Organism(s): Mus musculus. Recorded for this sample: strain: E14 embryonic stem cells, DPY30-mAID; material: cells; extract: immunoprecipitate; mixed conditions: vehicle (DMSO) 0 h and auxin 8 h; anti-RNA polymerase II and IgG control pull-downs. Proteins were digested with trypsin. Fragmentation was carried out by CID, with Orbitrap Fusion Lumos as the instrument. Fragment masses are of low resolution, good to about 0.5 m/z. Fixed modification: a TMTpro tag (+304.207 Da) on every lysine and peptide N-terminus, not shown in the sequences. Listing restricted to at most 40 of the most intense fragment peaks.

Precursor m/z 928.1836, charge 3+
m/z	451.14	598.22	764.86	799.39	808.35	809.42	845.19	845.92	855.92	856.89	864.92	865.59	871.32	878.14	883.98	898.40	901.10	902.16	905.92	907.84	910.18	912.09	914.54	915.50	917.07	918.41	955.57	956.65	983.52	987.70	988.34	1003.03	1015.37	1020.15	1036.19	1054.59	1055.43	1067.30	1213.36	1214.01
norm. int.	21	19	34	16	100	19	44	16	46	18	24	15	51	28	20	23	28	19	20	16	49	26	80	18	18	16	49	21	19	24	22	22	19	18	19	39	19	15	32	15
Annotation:
- 451.14: y1
- 598.22: b10-H2O++
- 764.86: b13++
- 799.39: b14-H2O++
- 808.35: y4
- 809.42: y4 isotope
- 845.19: b6
- 864.92: b15++ or y13++
- 912.09: y14-H2O++
- 914.54: b16++
- 955.57: y5
- 956.65: y5 isotope
- 988.34: b17++
- 1054.59: y6
- 1213.36: b10
Likeliest peptide: GEPDAAPLSAPAFSLVFPM[Oxidation]LK
Probability: 0.90
Calculated monoisotopic mass: 2781.5272 Da
Precursor mass error: +0.6 ppm
Explained intensity: 49%
Bonds covered: 7 of 20
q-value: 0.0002
From protein: Stalled ribosome sensor GCN1 (Gcn1, E9PVA8)
Protein positions: 966-986
Protein's organism: Mus musculus